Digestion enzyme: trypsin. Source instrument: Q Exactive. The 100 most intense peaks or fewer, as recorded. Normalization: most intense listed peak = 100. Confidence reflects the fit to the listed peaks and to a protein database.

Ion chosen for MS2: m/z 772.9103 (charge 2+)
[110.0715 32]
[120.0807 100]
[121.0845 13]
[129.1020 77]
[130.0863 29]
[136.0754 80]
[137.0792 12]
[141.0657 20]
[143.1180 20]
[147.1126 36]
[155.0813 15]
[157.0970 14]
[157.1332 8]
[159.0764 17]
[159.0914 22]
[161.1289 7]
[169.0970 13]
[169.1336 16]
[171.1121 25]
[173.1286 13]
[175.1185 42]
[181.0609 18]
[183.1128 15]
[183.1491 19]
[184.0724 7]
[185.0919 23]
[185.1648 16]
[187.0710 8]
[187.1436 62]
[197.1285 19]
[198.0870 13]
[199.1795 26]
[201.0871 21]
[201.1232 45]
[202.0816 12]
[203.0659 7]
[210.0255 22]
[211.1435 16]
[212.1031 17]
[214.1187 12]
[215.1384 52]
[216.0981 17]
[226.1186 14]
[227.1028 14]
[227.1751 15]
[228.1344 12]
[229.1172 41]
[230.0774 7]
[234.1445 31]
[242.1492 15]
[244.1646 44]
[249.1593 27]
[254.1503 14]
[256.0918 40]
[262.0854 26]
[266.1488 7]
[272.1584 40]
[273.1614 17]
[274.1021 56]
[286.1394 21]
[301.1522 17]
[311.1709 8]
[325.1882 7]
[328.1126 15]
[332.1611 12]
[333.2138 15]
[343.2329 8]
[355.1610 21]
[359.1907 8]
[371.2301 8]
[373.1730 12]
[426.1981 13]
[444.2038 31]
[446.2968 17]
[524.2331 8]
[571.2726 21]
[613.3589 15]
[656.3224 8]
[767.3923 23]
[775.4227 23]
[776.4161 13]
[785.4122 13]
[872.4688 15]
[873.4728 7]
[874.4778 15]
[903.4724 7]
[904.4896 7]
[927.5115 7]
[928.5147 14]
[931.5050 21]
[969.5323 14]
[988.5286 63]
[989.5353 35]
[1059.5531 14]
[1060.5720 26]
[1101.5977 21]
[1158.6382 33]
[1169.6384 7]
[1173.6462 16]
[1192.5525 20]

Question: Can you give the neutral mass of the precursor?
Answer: Multiplying (m/z − 1.00728) by 2 gives a neutral mass of 1543.806 Da.

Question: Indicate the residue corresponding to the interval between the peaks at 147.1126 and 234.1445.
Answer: The two peaks differ by 87.0319; this matches serine (S), residue mass 87.0320.

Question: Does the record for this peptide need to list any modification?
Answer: The answer is no.

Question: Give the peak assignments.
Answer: y1 +K = 147.1126; y2 +S = 234.1445; y3 +V = 333.2138; y4 +L = 446.2968; y7 +AEE = 775.4227; y8 +V = 874.4778; y9 +G = 931.5050; y10 +G = 988.5286; y11 +L = 1101.5977; y12 +G = 1158.6382; b2 +AS = 159.0764; b3 +D = 274.1021; b5 +LG = 444.2038; y1-H2O = 129.1020; y1-NH3 = 130.0863; b2-H2O = 141.0657; b3-H2O = 256.0918; b5-H2O = 426.1981; int(GGV) = 214.1187; int(GLG) = 228.1344; int(DLG) = 286.1394; int(SDLG) = 373.1730; y10 iso1 = 989.5353

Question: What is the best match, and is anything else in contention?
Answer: ASDLGLGGVAEELVSK
Estimated probability: 99%

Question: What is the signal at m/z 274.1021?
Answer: That's b3 at m/z 274.1021, in other words the first 3 residues (ASD), charge 1+.